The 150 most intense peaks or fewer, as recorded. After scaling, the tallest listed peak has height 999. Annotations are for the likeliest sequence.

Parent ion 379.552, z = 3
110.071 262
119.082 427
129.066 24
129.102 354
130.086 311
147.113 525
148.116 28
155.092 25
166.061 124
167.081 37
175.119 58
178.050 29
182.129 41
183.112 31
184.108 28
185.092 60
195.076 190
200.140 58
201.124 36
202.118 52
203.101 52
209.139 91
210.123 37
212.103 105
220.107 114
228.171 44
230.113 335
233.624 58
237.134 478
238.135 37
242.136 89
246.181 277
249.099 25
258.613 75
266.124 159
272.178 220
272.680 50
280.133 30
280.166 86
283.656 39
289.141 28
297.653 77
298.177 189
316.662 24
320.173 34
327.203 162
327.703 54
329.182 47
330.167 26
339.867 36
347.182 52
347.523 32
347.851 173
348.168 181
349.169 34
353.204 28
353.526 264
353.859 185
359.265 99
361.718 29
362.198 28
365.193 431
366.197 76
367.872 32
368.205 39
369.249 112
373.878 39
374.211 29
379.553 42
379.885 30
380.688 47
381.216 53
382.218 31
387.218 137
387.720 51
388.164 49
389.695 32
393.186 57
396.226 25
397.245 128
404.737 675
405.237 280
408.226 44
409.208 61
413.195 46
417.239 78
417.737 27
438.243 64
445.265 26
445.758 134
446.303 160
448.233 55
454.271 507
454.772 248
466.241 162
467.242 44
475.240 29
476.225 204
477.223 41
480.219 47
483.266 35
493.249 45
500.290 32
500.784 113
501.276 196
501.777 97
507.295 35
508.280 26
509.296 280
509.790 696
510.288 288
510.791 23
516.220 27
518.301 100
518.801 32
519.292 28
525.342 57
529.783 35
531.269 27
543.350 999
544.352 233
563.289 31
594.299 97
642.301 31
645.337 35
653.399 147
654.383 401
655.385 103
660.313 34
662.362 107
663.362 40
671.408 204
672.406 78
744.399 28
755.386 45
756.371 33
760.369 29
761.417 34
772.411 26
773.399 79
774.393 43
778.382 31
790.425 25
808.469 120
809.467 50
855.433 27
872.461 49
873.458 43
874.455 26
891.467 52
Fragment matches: 147.113 -> y1 +K, 246.181 -> y2 +V, 359.265 -> y3 +L, 543.350 -> y5 +PS, 272.178 -> y5 2+, 671.408 -> y6 +Q, 808.469 -> y7 +H, 404.737 -> y7 2+, 454.271 -> y8 2+ +V, 518.301 -> y9 2+ +Q, 230.113 -> b2 +TQ, 329.182 -> b3 +V, 466.241 -> b4 +H, 233.624 -> b4 2+, 594.299 -> b5 +Q, 297.653 -> b5 2+, 778.382 -> b7 +PS, 389.695 -> b7 2+, 891.467 -> b8 +L, 129.102 -> y1-H2O, 130.086 -> y1-NH3, 228.171 -> y2-H2O, 525.342 -> y5-H2O, 653.399 -> y6-H2O, 654.383 -> y6-NH3, 327.203 -> y6-H2O 2+, 396.226 -> y7-NH3 2+, 445.265 -> y8-H2O 2+, 445.758 -> y8-NH3 2+, 509.296 -> y9-H2O 2+, 509.790 -> y9-NH3 2+, 212.103 -> b2-H2O, 448.233 -> b4-H2O, 289.141 -> b5-NH3 2+, 760.369 -> b7-H2O, 202.118 -> a2, 438.243 -> a4, 373.878 -> p-NH3 3+, 379.553 -> p 3+, 167.081 -> PS-H2O internal, 183.112 -> SL-H2O internal, 185.092 -> PS internal, 201.124 -> SL internal, 209.139 -> VH-CO internal, 237.134 -> VH internal, 266.124 -> HQ internal, 280.166 -> PSL-H2O internal, 298.177 -> PSL internal, 365.193 -> QVH internal, 397.245 -> PSLV internal, 493.249 -> QVHQ internal, 110.071 -> immonium H, 148.116 -> y1 M+1, 238.135 -> VH internal M+1, 272.680 -> y5 2+ M+1, 327.703 -> y6-H2O 2+ M+1, 366.197 -> QVH internal M+1, 374.211 -> p-NH3 3+ M+1, 379.885 -> p 3+ M+1, 405.237 -> y7 2+ M+1, 454.772 -> y8 2+ M+1, 467.242 -> b4 M+1, 510.288 -> y9-NH3 2+ M+1, 510.791 -> y9-NH3 2+ M+2, 518.801 -> y9 2+ M+1, 544.352 -> y5 M+1, 655.385 -> y6-NH3 M+1, 672.406 -> y6 M+1, 809.467 -> y7 M+1
Peptide candidates:
* TQVHQPSLVK, 0.99
PTMs: none
Formula: C50H85N15O15
Intensity explained: 68%
Order not shown by the fragments: P6-S7

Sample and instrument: Sample details: run type: standard. The fragments were produced by HCD. These are synthetic peptides, not a digest.